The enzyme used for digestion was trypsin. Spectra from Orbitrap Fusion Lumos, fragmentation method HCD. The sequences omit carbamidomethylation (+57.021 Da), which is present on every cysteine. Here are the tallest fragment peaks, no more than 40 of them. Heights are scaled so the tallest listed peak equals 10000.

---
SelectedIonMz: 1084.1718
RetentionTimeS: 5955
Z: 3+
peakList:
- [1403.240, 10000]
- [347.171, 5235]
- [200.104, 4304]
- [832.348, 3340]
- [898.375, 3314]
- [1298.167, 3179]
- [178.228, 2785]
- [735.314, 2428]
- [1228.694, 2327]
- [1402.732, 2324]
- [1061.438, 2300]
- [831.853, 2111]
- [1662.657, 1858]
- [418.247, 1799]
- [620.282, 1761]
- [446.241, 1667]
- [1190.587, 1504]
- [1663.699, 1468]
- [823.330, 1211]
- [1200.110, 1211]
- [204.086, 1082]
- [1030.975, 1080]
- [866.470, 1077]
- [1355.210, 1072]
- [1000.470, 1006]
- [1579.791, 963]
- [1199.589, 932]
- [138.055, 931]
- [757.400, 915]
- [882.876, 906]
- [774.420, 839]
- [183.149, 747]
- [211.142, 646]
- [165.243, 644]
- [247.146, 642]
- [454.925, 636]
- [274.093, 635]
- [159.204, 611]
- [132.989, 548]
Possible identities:
  TAGFGINILGMDPLSTPFDNQYYN[+0.9840]GLCDR - 90%
Modified residues: deamidation on N24 | Calculated mass: 3249.4747 Da | Precursor mass error: +5.8 ppm | Intensity explained: 31% | Bond coverage: 7 of 28 | Precursor neutral mass: 3249.494 Da
Identified fragments:
620.282 → y5
735.314 → y6
898.375 → y7
1061.438 → y8
1662.657 → y13
831.853 → y13 2+
1030.975 → y17 2+
774.420 → b8
1190.587 → b12
823.330 → y13-NH3 2+
757.400 → b8-NH3
832.348 → y13 2+ M+1